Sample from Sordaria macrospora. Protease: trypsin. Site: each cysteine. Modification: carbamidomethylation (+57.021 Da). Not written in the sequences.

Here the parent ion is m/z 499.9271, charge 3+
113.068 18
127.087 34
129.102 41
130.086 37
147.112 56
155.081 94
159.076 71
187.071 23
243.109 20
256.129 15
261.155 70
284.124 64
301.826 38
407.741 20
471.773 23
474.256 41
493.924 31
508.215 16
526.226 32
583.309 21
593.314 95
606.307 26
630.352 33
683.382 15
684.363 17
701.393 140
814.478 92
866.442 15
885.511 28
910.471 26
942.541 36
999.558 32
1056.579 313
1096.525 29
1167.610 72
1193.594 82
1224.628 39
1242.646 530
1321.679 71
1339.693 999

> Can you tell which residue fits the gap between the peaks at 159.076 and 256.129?
Subtraction gives 97.053, which matches the residue mass of proline (P) (97.053).

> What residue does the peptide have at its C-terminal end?
Lysine, symbol K.

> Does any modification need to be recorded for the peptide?
None to report.

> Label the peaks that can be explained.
{"y1": 147.112, "y4": 474.256, "y5": 630.352, "y6": 701.393, "y7": 814.478, "y7²⁺": 407.741, "y8": 885.511, "y9": 942.541, "y9²⁺": 471.773, "y10": 999.558, "y11": 1056.579, "y12²⁺": 593.314, "y13": 1242.646, "y14": 1339.693, "b2": 159.076, "b3": 256.129, "y1-H2O": 129.102, "y1-NH3": 130.086, "y6-H2O": 683.382, "y6-NH3": 684.363, "y12-H2O": 1167.610, "y13-H2O": 1224.628, "y14-H2O": 1321.679, "precursor-H2O³⁺": 493.924, "int. PG-CO": 127.087, "int. PG": 155.081, "int. GE": 187.071, "int. GGGA": 243.109, "int. PGE": 284.124}

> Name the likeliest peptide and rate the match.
{"GTPGEGGGAIARPTEK": 0.99}

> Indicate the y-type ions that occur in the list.
y1, y4, y5, y6, y7, y8, y9, y10, y11, y12, y13 and y14.

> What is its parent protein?
Ubiquitin carboxyl-terminal hydrolase (SMACR_06800, A0A8S8ZPZ3), residues 73 to 88.

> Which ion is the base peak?
m/z 1339.693: y14, the last 14 residues (PGEGGGAIARPTEK), charge 1+.

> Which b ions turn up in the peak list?
b2 and b3.